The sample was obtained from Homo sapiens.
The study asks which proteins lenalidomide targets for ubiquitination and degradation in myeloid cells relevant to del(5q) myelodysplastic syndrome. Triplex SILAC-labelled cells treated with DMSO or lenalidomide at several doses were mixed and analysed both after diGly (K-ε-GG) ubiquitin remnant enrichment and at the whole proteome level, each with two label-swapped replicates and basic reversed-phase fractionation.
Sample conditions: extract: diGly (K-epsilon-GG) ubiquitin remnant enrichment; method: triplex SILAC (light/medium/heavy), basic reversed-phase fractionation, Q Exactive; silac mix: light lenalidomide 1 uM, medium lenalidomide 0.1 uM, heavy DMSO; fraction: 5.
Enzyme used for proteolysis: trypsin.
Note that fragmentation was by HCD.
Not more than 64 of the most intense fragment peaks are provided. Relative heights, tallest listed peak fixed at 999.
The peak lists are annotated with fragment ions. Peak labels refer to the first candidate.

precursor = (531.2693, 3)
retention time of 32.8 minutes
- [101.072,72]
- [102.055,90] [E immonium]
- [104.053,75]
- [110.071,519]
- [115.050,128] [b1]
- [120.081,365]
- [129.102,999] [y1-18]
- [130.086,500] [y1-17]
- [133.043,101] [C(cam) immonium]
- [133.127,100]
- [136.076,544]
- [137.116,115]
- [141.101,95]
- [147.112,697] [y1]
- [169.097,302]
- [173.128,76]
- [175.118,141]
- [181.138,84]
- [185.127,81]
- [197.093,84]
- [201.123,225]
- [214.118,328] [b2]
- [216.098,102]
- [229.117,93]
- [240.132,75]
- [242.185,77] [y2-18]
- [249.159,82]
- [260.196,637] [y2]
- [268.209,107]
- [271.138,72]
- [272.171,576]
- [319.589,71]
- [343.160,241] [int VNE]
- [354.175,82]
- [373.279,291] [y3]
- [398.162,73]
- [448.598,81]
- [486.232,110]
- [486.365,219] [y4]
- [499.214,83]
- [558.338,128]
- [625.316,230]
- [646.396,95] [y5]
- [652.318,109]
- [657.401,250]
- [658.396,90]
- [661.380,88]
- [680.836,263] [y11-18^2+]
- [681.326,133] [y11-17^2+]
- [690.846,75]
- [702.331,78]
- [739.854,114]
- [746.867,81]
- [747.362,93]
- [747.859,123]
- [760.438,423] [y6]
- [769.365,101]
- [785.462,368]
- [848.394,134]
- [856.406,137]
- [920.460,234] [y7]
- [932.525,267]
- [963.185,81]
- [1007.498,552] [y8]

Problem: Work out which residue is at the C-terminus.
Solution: Lysine (K).

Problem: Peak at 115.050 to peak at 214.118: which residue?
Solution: Measured gap 99.068 versus residue mass 99.068: a match to valine (V).

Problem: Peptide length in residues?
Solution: The peptide is 13 residues long.

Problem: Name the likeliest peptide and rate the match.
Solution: (+43.01)-AVNEKSC(+57.02)NC(+57.02)LLLK
Match probability: 0.95

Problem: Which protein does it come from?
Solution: Alpha-enolase (ENO1, P06733), residues 331 to 343.

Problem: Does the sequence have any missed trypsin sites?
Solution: The peptide has 1, after K5.

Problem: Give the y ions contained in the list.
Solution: y1, y2, y3, y4, y5, y6, y7 and y8.